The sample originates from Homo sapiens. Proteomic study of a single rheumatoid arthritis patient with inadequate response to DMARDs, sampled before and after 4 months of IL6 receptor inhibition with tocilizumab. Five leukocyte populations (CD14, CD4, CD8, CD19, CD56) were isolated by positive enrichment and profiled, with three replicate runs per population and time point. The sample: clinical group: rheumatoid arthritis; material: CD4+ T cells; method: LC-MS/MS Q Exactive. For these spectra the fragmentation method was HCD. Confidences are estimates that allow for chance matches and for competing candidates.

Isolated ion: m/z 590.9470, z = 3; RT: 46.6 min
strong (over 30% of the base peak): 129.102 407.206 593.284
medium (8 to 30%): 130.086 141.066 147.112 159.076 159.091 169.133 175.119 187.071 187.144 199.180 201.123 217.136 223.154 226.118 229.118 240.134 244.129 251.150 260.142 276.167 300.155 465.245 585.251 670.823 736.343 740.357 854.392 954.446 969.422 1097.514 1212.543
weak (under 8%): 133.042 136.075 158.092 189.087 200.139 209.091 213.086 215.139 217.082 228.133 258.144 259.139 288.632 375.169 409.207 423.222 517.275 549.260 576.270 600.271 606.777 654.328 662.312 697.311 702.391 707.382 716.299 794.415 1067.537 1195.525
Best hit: ADIMKDKDNFWMTR
Conf.: almost certain
Error: -2.1 ppm
Cleavages seen: 12 of 13
Protein: Actin-related protein 2 (ACTR2, P61160)
Precursor neutral mass: 1769.819 Da
Order not fixed by the main ion series: A1-D2
Peak assignments: 593.284 is y4; 407.206 is y3; 175.119 is y1; 201.123 is DI-CO internal; 969.422 is y7; 740.357 is y5; 670.823 is y10(2+); 854.392 is y6; 159.091 is Imm-W; 1212.543 is y9; 187.071 is b2; 300.155 is b3; 736.343 is y11(2+); 276.167 is y2; 159.076 is a2; 260.142 is MK internal; 1097.514 is y8; 244.129 is KD internal; 229.118 is DI internal; 259.139 is y2-NH3; 549.260 is y8(2+); 375.169 is MKD internal; 662.312 is y10-NH3(2+); 1195.525 is y9-NH3; 606.777 is y9(2+); 158.092 is y1-NH3; 288.632 is y4-NH3(2+)